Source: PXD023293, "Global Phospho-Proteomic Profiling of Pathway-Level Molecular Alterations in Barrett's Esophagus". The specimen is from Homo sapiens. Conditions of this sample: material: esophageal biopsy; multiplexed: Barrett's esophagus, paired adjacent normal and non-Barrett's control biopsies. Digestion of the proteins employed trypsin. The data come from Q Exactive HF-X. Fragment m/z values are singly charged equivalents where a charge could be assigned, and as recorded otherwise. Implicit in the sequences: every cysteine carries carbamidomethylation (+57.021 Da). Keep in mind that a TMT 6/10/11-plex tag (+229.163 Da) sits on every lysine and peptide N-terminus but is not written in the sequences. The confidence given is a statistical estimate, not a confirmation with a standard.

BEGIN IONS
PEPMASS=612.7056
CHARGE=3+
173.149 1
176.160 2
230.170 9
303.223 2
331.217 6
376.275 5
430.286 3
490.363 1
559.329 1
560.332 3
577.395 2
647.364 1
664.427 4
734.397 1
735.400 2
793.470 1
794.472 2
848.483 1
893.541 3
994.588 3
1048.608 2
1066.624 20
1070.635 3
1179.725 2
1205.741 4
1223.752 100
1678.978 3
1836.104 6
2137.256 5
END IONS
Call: SVEITKQDTK
Est. probability: 60%
Lower-ranked matches: TDLSIFRTPISK (prob. 5%)
The evidence is split between these peptides.
Precursor neutral mass: 1835.095 Da
Peak labels for the leading candidate: intact tag (230.170), precursor (1836.104), y1 (376.275)